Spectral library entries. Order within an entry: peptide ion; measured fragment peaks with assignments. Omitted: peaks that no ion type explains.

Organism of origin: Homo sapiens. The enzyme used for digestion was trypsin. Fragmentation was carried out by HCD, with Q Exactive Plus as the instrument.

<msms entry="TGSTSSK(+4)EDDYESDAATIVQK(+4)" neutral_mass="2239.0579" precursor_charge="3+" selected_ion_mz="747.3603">
<mz>159.077 203.067 215.139 228.100 228.135 246.108 261.187 262.169 274.104 279.197 329.146 378.265 491.350 506.723 592.398 663.436 734.472 753.808 782.393 849.504 897.416 936.530 994.432 1012.437 1065.576 1175.505 1304.550</mz>
<h>68 18 14 18 15 26 19 25 13 40 16 57 24 12 57 63 55 12 14 42 13 100 12 80 23 31 12</h>
<label>"b2+" "internal SD" "internal TI" "b3-H2O+" "internal VQ" "b3+" "y2-H2O+" "y2-NH3+" "internal SDA" "y2+" "b4-H2O+" "y3+" "y4+" "b10++" "y5+" "y6+" "y7+" "b14++" "b8+" "y8+" "b9+" "y9+" "b10-H2O+" "b10+" "y10+" "b11+" "b12+"</label>
</msms>
ID confidence: 99%

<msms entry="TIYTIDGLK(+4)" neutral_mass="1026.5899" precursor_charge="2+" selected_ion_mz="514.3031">
<mz>136.076 143.118 151.138 171.113 187.144 215.139 265.117 286.140 321.243 436.270 549.353 650.404 795.460 813.466</mz>
<h>12 6 5 4 100 19 3 4 12 6 7 11 4 42</h>
<label>"imm Y" "internal GL-CO" "y1+" "internal GL" "a2+" "b2+" "internal YT" "internal IDG" "y3+" "y4+" "y5+" "y6+" "y7-H2O+" "y7+"</label>
</msms>
ID confidence: 99%

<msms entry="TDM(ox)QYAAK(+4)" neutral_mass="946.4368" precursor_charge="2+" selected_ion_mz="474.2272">
<mz>101.071 133.128 134.112 151.138 189.088 217.082 222.175 293.212 423.698 456.273 584.337 667.376 731.370 782.402 846.394</mz>
<h>37 81 33 78 92 56 58 62 50 40 50 74 100 50 39</h>
<label>"imm Q" "y1-H2O+" "y1-NH3+" "y1+" "a2+" "b2+" "y2+" "y3+" "y7++" "y4+" "y5+" "y6-CH4SO+" "y6+" "y7-CH4SO+" "y7+"</label>
</msms>
ID confidence: 99%

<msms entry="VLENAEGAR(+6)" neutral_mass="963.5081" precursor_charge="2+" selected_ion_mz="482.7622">
<mz>102.055 181.139 185.165 213.160 215.139 243.135 309.198 438.243 474.248 509.276 606.295 623.321 734.349 735.343 752.364 865.447</mz>
<h>9 8 78 28 7 7 17 14 4 16 5 51 13 10 100 25</h>
<label>"imm E" "y1+" "a2+" "b2+" "internal LE-CO" "internal LE" "y3+" "y4+" "parent-NH3++" "y5+" "y6-NH3+" "y6+" "y7-H2O+" "y7-NH3+" "y7+" "y8+"</label>
</msms>
ID confidence: 99%